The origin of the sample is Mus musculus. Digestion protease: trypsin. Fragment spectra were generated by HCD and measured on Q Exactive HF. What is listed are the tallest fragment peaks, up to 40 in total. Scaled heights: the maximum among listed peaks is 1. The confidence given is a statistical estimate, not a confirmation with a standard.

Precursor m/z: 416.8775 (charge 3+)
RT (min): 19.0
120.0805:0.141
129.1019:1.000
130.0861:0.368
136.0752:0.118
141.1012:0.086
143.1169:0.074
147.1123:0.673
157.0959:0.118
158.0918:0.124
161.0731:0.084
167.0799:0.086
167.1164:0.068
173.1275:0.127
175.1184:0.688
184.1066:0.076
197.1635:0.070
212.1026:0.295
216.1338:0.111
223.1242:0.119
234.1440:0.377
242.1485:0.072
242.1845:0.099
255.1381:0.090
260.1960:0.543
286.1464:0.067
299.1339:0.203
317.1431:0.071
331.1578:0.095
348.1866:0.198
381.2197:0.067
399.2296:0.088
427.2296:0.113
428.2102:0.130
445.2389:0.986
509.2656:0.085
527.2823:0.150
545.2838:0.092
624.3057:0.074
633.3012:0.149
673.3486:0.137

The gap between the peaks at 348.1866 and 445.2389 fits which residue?
A difference of 97.0523 is observed; it matches proline (P), residue mass 97.0528.

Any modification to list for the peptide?
Modifications to report: none.

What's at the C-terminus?
Lysine (K).

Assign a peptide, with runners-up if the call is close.
  KLDSTAGMPNSK - 0.99

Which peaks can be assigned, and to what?
129.1019  y1-H2O
445.2389  y4
147.1123  y1
234.1440  y2
130.0861  y1-NH3
212.1026  internal-PN
299.1339  internal-PNS
348.1866  y3
527.2823  b5-H2O
633.3012  y6
673.3486  b7
428.2102  y4-NH3
223.1242  y4^2+
427.2296  y4-H2O
216.1338  y2-H2O
242.1845  b2
331.1578  y3-NH3
184.1066  internal-PN-CO
317.1431  internal-STAG

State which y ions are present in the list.
y1, y2, y3, y4 and y6.

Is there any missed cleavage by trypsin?
Yes; the enzyme missed 1, after K1.

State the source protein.
Proliferation marker protein Ki-67 (Mki67, E9PVX6), residues 1532 to 1543.

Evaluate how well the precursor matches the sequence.
Calculated m/z: 416.8799; error: -5.8 ppm.